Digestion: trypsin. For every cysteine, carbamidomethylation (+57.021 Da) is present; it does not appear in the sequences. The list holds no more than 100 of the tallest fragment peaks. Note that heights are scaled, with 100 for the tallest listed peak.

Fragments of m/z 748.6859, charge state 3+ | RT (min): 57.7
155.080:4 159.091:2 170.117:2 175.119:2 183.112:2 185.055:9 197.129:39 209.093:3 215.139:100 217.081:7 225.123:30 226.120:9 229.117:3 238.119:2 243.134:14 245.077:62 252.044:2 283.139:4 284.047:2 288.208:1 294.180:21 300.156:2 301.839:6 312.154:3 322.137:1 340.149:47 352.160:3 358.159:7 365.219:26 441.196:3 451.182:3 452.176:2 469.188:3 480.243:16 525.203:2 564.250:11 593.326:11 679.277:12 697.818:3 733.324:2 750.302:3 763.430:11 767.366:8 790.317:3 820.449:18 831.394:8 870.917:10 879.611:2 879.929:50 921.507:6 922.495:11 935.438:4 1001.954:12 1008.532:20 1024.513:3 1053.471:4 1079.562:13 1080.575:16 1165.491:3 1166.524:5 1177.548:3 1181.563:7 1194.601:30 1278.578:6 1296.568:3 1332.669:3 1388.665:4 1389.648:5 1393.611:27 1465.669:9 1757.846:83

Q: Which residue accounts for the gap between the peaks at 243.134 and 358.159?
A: Peak-to-peak difference 115.025; matches aspartate (D), residue mass 115.027.

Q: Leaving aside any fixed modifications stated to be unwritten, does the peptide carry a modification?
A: Modifications to report: none.

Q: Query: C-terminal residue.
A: Lysine, written K.

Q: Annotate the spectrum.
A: 155.080 (int PG), 183.112 (y3²⁺), 215.139 (a2), 217.081 (int DE-CO), 225.123 (b2-H2O), 226.120 (int PGA), 229.117 (int ID), 243.134 (b2), 245.077 (int DE), 283.139 (int PGAG), 294.180 (y2), 300.156 (int LDA), 340.149 (b3-H2O), 358.159 (b3), 365.219 (y3), 469.188 (b4-H2O), 480.243 (y4), 593.326 (y5), 763.430 (y7), 820.449 (y8), 870.917 (y19-NH3²⁺), 921.507 (y9), 935.438 (y20-NH3²⁺), 1008.532 (y10), 1079.562 (y11), 1165.491 (b12), 1194.601 (y12), 1388.665 (y14), 1757.846 (y19)

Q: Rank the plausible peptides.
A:
1. EIDEPGAGSGHDASTGGLLDAFK, probability 0.99

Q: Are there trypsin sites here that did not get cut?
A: No, none.

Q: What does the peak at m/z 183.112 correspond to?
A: The signal at m/z 183.112 corresponds to y3²⁺, namely the last 3 residues (AFK), charge 2+.

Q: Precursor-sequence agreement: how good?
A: Calculated m/z 748.6853 implies an error of +0.7 ppm.